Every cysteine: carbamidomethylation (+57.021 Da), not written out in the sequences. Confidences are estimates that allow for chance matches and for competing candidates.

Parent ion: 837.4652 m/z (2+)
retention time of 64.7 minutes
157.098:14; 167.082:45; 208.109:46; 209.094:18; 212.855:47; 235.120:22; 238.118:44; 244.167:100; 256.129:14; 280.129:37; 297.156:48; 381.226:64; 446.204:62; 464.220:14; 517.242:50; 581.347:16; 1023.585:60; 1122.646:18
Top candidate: QPAPSAVSEILTVHPK
Conf.: 90%
Alternative assignments: none close
PTMs: none | Molecular formula: C75H124N20O23 | Calculated mass: 1672.9148 Da | Error: +0.6 ppm | Matched intensity: 70% | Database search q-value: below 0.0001 | Order taken from the database: Q1-A3, P4-A6, S8-L11, T12-V13, P15-K16
Labelled peaks: 244.167 y2; 381.226 y3; 1023.585 y9; 297.156 b3; 208.109 b2-H2O; 238.118 int. APS-H2O; 280.129 b3-NH3; 235.120 int. HP; 209.094 b2-NH3; 1122.646 y10; 581.347 y5; 256.129 int. APS; 464.220 b5-NH3

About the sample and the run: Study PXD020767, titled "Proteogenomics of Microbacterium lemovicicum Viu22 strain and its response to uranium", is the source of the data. Sample source (organism): Microbacterium sp. LEw-1055. Conditions of this sample: strain: Viu22. enzyme=trypsin. Acquisition was done on Q Exactive HF.